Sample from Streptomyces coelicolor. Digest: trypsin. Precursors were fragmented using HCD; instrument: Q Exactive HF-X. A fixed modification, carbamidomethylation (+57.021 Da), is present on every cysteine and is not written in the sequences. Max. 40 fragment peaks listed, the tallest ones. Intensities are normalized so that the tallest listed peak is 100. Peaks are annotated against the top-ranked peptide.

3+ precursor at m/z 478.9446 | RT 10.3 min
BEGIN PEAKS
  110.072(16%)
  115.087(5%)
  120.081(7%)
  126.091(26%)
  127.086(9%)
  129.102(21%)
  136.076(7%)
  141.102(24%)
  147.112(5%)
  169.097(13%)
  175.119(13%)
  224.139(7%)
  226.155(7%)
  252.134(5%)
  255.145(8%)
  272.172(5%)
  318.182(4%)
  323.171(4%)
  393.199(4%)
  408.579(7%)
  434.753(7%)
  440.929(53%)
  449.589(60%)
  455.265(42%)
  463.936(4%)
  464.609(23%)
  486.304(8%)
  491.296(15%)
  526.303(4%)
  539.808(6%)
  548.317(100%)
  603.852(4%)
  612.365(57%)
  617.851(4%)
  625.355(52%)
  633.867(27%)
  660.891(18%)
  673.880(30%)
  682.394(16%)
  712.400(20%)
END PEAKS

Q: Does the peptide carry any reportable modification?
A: Yes, report carbamylation on K3.

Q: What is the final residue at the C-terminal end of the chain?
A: The residue is arginine (R).

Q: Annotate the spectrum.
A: 548.317 is y9 2+, 625.355 is y10-NH3 2+, 455.265 is y11 3+, 673.880 is y11-NH3 2+, 633.867 is y10 2+, 141.102 is a2, 712.400 is y6, 682.394 is y11 2+, 491.296 is y8 2+, 169.097 is b2, 175.119 is y1, 486.304 is y4, 255.145 is y2-NH3, 434.753 is y7 2+, 539.808 is y9-NH3 2+, 272.172 is y2, 323.171 is b3-NH3

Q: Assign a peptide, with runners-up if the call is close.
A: APK[Carbamyl]NLRPELTPR
Est. probability: 0.90
Next best: none close